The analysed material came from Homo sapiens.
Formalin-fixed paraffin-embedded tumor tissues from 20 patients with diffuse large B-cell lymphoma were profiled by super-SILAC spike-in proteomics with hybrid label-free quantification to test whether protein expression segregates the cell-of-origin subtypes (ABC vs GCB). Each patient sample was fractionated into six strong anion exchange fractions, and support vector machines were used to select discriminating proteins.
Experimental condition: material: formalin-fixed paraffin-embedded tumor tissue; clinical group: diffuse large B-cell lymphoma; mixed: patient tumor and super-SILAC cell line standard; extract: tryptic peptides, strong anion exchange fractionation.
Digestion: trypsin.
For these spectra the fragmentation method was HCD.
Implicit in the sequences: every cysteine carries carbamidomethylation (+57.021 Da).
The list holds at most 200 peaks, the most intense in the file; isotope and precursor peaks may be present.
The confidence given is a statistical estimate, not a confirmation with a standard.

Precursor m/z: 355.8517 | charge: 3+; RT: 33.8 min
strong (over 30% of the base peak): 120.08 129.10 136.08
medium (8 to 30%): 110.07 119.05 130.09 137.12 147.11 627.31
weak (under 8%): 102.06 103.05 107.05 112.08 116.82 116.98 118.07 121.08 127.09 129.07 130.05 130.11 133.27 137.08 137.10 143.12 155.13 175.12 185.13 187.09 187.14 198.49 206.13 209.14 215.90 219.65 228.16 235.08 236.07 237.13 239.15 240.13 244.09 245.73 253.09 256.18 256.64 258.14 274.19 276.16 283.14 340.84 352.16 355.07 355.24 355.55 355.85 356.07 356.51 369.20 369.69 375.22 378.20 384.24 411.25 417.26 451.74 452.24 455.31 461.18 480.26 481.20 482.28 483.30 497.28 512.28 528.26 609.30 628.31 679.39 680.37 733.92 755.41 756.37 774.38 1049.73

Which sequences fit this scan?
YFKDHVEK (0.99)

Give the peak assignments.
136.08 -> immonium Y, 129.10 -> y1-H2O, 120.08 -> immonium F, 110.07 -> immonium H, 627.31 -> y5, 147.11 -> y1, 130.09 -> y1-NH3, 253.09 -> internal-DH, 258.14 -> y2-H2O, 283.14 -> a2, 451.74 -> y7++, 137.08 -> immonium Y M+1, 352.16 -> internal-DHV, 375.22 -> y3, 378.20 -> y6++, 237.13 -> internal-HV, 102.06 -> immonium E, 512.28 -> y4, 755.41 -> y6, 452.24 -> y7++ M+1, 209.14 -> internal-HV-CO, 628.31 -> y5 M+1, 369.69 -> y6-NH3++, 481.20 -> internal-DHVE, 609.30 -> y5-H2O, 276.16 -> y2, 480.26 -> internal-KDHV, 528.26 -> internal-FKDH, 130.11 -> y1-H2O M+1, 355.85 -> prec+++, 121.08 -> immonium F M+1, 369.20 -> y6-H2O++, 256.64 -> y4++

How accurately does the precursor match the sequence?
m/z calculated: 355.8503. Resulting error: +3.9 ppm.

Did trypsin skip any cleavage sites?
The count is 1, after K3.

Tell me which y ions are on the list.
y1, y2, y3, y4, y5, y6 and y7.

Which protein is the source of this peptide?
Kelch-like protein 41 (KLHL41, O60662), residues 231 to 238.